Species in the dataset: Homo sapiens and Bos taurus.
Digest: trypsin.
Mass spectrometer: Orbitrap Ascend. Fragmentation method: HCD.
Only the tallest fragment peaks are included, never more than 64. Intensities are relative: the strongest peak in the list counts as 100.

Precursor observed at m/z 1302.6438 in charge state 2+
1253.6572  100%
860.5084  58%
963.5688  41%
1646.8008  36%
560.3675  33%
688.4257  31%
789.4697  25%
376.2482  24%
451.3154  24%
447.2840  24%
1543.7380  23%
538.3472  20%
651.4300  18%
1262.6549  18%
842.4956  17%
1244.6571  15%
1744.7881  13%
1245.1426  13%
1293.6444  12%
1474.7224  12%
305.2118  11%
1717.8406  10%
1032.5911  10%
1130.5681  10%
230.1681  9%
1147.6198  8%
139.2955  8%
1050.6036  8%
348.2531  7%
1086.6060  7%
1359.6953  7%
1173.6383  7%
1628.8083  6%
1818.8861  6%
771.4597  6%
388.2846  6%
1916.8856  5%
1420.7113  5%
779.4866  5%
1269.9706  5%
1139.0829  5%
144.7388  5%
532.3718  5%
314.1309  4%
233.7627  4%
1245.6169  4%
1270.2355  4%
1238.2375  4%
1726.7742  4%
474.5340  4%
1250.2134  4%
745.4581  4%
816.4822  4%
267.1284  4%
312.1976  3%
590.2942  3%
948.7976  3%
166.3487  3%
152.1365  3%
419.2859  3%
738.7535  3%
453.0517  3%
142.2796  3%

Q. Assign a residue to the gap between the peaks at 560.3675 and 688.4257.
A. Measured gap 128.0582 versus residue mass 128.0586: a match to glutamine (Q).

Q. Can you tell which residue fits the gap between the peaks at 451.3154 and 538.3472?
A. Observed 87.0318, residue mass 87.0320, matched to serine (S).

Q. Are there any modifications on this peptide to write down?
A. Yes, modified as follows: a TMTpro tag on the N-terminus, phosphorylation on S13 and a TMTpro tag on K19.

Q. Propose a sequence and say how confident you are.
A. (tmtpro)-AALQTAPESADDS(ph)PSQLSK(tmtpro)
P(correct): 99%

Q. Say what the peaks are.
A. 305.2118 intact tag, 314.1309 int. PES, 348.2531 a1, 376.2482 b1, 419.2859 a2, 447.2840 b2, 451.3154 y1, 532.3718 a3, 538.3472 y2, 560.3675 b3, 651.4300 y3, 688.4257 b4, 771.4597 b5-H2O, 779.4866 y4, 789.4697 b5, 842.4956 b6-H2O, 860.5084 b6, 963.5688 y6, 1032.5911 y7-H3PO4, 1086.6060 b8, 1130.5681 y7, 1147.6198 y8-H3PO4, 1173.6383 b9, 1253.6572 precursor-H3PO4++, 1262.6549 y9-H3PO4, 1293.6444 precursor-H2O++, 1359.6953 b11, 1420.7113 y11-H3PO4, 1474.7224 b12, 1543.7380 b13-H3PO4, 1646.8008 y13-H3PO4, 1717.8406 y14-H3PO4, 1726.7742 y13-H2O, 1744.7881 y13, 1818.8861 y15-H3PO4

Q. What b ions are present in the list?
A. b1, b2, b3, b4, b5, b6, b8, b9, b11 and b12.